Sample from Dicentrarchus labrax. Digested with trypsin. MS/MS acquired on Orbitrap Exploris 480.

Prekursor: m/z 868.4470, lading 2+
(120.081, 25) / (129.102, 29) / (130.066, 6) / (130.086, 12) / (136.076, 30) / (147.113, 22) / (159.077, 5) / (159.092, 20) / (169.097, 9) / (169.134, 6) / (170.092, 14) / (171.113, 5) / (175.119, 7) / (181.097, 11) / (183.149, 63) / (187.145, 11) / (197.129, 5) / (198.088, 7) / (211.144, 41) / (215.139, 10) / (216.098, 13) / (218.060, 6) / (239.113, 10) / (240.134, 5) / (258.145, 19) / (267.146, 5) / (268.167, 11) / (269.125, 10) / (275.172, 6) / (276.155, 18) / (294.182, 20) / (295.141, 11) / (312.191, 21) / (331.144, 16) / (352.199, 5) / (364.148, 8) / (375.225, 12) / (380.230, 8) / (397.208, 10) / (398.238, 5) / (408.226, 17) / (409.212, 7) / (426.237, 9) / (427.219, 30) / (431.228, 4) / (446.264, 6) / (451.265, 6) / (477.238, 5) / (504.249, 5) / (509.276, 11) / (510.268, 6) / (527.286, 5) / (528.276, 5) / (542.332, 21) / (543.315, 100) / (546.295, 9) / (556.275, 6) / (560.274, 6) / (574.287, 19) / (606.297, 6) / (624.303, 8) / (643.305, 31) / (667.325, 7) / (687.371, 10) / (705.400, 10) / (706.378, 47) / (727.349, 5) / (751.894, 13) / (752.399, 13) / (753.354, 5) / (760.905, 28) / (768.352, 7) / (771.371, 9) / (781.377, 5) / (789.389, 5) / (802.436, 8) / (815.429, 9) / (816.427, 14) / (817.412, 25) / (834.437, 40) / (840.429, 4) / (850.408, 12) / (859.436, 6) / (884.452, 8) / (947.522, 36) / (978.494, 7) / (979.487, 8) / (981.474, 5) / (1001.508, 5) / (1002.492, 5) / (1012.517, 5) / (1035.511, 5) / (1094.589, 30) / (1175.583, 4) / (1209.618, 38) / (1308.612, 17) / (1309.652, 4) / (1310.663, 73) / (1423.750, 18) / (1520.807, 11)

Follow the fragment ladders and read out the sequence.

Precursor m/z 868.4470 at 2+ works out to 1734.879 Da neutral mass.

y ladder (C-terminus first), start = water + proton (19.018):
y1 147.113: +128.095 = K
y2 276.155: +129.042 = a gap consistent with E
y3 375.225: +99.070 = V
y4 446.264: +71.039 = A
y5 543.315: +97.051 = P
y6 706.378: +163.063 = Y
y7 834.437: +128.059 = Q
y8 947.522: +113.085 = L/I
y9 1094.589: +147.067 = F
y10 1209.618: +115.029 = D
y11 1310.663: +101.045 = T
y12 1423.750: +113.087 = L/I
y13 1520.807: +97.057 = P
The last y ion falls 215.08 short of MH+, which corresponds to a gap consistent with N + T, or Q + S

b ladder (N-terminus first), start = proton (1.007):
b(n) 216.098: +215.091 = a gap consistent with N + T, or Q + S
b(n) 426.237: +210.139 = a gap consistent with L/I + P
b(n) 527.286: +101.049 = T

Reading, N- to C-terminus: (215.091 Da)PLTDFLQYPAV(129.042 Da)K (unresolved stretches are given as masses). Mass does not tell L from I, so L stands for either.

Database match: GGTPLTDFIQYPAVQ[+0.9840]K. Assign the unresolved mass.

GGT weighs 215.091, for the gap of 215.091.
Q[+0.9840] weighs 129.043, for the gap of 129.042.
The peptide's calculated mass is 1734.883 Da.

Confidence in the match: 99%
Peak identities:
120.081 F immonium
129.102 y1-H2O
130.086 y1-NH3
136.076 Y immonium
147.113 y1
159.077 GT internal
169.097 PA internal
171.113 AV internal
183.149 PL-CO internal
187.145 LT-CO internal
197.129 LT-H2O internal
198.088 b3-H2O
211.144 PL internal
215.139 LT internal
216.098 b3
258.145 y2-H2O
268.167 PAV internal
276.155 y2
294.182 TPL-H2O internal
295.141 b4-H2O
312.191 TPL internal
364.148 TDF internal
375.225 y3
397.208 PAVQ[+0.9840] internal
398.238 a5
408.226 b5-H2O
426.237 b5
427.219 PLTD internal
431.228 YPAV internal
446.264 y4
477.238 LTDF internal
504.249 DFIQ internal
509.276 b6-H2O
527.286 b6
543.315 y5
574.287 PLTDF internal
624.303 b7-H2O
687.371 PLTDFI internal
706.378 y6
751.894 y13-H2O^2
752.399 y13-NH3^2
760.905 y13^2
771.371 b8-H2O
817.412 y7-NH3
834.437 y7
859.436 precursor-H2O^2
884.452 b9-H2O
947.522 y8
1012.517 b10-H2O
1094.589 y9
1175.583 b11-H2O
1209.618 y10
1310.663 y11
1423.750 y12
1520.807 y13